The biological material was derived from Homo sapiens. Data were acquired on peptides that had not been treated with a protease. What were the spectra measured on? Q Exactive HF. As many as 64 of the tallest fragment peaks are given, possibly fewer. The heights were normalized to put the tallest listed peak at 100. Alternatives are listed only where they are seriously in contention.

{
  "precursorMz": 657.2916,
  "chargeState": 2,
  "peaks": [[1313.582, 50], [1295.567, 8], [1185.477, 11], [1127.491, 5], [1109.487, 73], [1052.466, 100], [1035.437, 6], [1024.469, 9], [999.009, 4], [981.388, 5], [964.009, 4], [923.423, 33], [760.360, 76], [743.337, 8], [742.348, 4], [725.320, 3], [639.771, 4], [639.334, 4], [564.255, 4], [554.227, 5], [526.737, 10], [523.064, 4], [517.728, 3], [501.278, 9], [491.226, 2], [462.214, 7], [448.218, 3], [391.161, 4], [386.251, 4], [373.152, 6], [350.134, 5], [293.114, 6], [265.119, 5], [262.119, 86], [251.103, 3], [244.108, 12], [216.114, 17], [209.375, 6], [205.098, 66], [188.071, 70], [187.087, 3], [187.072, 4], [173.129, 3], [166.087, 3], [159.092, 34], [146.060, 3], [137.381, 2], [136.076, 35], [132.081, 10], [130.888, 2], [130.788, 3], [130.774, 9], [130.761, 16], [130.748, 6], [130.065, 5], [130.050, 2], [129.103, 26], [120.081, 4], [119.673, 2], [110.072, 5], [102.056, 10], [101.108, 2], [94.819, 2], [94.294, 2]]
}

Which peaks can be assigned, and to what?
205.098 y1 | 262.119 y2 | 391.161 y3 | 554.227 y4 | 1185.477 y10 | 386.251 b3 | 501.278 b4 | 760.360 b7 | 923.423 b8 | 462.214 b8 2+ | 1052.466 b9 | 526.737 b9 2+ | 1109.487 b10 | 187.087 y1-H2O | 244.108 y2-H2O | 373.152 y3-H2O | 742.348 b7-H2O | 743.337 b7-NH3 | 1035.437 b9-NH3 | 517.728 b9-H2O 2+ | 101.108 a1 | 1024.469 a9 | 1313.582 parent | 187.072 int. EG | 265.119 int. YE-CO | 293.114 int. YE | 350.134 int. YEG | 102.056 imm(E) | 136.076 imm(Y) | 159.092 imm(W)

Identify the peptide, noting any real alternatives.
1) KTRDGSDYEGW - very strong

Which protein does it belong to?
Neutral alpha-glucosidase AB (GANAB, Q14697), residues 491 to 501.

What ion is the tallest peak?
m/z 1052.466 is due to b9, that is, the first 9 residues (KTRDGSDYE), charge 1+.